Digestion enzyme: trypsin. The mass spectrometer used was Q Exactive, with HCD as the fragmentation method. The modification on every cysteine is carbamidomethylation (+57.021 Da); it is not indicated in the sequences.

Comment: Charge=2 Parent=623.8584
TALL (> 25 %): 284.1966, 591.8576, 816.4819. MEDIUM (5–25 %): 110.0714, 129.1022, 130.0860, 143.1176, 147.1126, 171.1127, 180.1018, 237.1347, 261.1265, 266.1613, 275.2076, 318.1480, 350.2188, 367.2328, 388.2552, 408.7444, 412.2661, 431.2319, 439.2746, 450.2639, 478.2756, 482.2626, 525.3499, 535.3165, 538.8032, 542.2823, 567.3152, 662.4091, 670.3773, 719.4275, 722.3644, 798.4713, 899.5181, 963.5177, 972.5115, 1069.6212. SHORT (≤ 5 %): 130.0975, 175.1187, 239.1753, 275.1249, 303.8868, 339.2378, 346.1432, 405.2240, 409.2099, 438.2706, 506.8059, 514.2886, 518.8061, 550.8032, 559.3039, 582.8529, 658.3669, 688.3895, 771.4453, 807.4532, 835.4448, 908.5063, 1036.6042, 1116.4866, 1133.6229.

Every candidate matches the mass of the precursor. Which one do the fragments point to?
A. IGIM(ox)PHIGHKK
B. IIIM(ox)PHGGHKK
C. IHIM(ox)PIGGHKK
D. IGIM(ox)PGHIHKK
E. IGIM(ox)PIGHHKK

Option D, IGIM(ox)PGHIHKK. In terms of matched b and y ions, the counts are 17 for A, 8 for B, 8 for C, 20 for D and 17 for E.

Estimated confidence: 99%
Annotated peaks: H immonium 110.0714 | y1-H2O 129.1022 | y1-NH3 130.0860 | a2 143.1176 | y1 147.1126 | b2 171.1127 | internal IM(ox) 261.1265 | internal HK 266.1613 | y2 275.2076 | b3 284.1966 | internal GIM(ox) 318.1480 | b4-CH4SO 367.2328 | internal PGHI 405.2240 | y7^2 408.7444 | y3 412.2661 | b4 431.2319 | y8-CH4SO^2 450.2639 | y8^2 482.2626 | y9-CH4SO^2 506.8059 | y4 525.3499 | y10-CH4SO^2 535.3165 | y9^2 538.8032 | internal PGHIH 542.2823 | b10^2 550.8032 | y10^2 567.3152 | prec-CH4SO^2 591.8576 | b7-CH4SO 658.3669 | y5 662.4091 | internal PGHIHK 670.3773 | y6 719.4275 | b7 722.3644 | b8-CH4SO 771.4453 | a8 807.4532 | y7 816.4819 | b8 835.4448 | y8-CH4SO 899.5181 | b9-CH4SO 908.5063 | y8 963.5177 | b9 972.5115 | b10-CH4SO 1036.6042 | y10-CH4SO 1069.6212 | y10 1133.6229